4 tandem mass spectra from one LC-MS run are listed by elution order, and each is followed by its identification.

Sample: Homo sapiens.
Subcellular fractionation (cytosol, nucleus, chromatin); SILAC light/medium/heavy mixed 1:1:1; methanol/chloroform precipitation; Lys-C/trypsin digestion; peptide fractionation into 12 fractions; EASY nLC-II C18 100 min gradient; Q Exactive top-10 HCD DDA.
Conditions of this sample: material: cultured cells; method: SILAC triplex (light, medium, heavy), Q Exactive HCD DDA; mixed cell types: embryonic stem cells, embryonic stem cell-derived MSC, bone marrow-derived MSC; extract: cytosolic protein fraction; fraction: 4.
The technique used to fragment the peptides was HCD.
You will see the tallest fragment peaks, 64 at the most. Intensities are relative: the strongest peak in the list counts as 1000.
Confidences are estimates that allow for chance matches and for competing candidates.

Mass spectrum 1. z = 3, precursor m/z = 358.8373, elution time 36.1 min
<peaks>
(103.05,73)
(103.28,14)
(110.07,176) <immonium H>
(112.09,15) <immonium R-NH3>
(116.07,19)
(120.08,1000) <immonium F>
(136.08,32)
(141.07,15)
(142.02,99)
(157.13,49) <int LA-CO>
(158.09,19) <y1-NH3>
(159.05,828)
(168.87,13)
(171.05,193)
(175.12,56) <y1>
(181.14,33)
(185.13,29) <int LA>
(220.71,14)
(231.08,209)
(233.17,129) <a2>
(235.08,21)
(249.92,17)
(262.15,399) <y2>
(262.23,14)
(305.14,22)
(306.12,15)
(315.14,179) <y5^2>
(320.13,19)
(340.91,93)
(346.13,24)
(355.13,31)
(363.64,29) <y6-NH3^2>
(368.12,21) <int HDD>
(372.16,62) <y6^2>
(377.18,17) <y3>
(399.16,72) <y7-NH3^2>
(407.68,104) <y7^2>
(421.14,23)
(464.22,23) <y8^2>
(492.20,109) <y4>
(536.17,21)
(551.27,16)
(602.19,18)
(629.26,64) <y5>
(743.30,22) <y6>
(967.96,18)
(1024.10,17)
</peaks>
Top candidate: FLANHDDSR
Confidence in the match: very strong
PTMs: none; Residues whose order the peaks leave open: none

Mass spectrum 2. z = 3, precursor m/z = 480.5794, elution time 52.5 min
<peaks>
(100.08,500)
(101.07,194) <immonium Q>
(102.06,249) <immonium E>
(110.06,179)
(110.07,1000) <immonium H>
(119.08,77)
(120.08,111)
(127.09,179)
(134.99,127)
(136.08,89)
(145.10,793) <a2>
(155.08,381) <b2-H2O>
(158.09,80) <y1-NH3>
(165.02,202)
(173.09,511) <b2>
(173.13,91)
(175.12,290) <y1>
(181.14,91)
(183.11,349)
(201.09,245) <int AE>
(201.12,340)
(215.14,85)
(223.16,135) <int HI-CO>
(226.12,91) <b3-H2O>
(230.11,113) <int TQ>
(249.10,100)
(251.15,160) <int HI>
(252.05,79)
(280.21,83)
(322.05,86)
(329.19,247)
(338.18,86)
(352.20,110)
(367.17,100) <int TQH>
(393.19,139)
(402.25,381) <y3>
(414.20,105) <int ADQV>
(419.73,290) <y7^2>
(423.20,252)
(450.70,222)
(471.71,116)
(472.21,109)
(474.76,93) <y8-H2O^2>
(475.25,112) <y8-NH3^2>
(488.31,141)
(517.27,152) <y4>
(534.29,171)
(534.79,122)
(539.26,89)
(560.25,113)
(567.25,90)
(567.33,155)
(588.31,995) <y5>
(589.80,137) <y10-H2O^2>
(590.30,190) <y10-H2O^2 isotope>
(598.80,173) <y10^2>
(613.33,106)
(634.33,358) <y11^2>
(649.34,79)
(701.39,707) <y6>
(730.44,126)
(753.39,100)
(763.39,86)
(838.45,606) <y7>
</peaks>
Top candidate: ATAETQHIADQVR
Confidence in the match: very strong
PTMs: none; Residues whose order the peaks leave open: A1-T2, E4-Q6, Q11-V12

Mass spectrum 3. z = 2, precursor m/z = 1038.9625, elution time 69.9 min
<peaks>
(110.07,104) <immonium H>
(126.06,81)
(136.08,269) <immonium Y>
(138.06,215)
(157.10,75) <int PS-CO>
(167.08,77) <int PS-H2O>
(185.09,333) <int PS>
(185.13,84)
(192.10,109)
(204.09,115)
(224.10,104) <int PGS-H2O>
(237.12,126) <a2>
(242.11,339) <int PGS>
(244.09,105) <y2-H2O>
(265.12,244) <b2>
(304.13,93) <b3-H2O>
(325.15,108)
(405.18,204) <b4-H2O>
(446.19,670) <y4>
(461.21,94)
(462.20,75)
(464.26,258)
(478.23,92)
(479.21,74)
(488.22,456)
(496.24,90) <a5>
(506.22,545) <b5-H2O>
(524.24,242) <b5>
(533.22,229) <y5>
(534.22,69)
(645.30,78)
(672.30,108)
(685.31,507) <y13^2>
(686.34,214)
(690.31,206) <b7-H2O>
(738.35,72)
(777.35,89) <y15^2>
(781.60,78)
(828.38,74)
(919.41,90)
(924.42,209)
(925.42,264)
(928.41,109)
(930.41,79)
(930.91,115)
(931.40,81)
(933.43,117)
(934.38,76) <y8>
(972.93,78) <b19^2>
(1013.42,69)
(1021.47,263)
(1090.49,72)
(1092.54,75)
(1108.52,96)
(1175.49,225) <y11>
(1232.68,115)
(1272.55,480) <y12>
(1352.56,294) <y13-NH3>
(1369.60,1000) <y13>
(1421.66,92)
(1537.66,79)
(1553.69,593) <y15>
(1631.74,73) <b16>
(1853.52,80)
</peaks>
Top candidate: YTGTTPSPPPGSHYTSPSEN
Confidence in the match: strong
PTMs: none; Residues whose order the peaks leave open: Y1-T2, G3-T5, P6-S7, P10-S12, H13-T15, P17-E19

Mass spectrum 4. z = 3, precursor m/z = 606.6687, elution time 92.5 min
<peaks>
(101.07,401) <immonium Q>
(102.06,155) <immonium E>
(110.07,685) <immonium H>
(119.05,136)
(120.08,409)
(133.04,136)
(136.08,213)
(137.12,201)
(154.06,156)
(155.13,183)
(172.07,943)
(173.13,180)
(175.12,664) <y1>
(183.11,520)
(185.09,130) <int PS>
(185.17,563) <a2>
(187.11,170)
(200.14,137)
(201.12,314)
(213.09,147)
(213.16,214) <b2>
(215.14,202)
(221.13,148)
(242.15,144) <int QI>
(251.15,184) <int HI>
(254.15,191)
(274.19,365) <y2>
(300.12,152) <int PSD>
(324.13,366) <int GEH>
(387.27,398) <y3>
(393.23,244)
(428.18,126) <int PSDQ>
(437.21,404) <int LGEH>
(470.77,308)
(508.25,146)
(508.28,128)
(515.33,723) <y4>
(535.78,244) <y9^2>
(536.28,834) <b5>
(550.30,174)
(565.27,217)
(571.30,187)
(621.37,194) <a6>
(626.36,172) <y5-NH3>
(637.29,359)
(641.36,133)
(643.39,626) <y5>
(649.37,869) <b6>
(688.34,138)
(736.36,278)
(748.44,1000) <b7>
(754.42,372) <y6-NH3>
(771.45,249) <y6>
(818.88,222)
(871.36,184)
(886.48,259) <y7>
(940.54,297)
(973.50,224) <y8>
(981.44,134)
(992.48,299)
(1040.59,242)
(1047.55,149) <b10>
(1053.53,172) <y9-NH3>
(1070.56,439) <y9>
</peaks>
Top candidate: VLGEHIVPSDQQQIVR
Confidence in the match: very strong
PTMs: none; Residues whose order the peaks leave open: V1-L2, G3-H5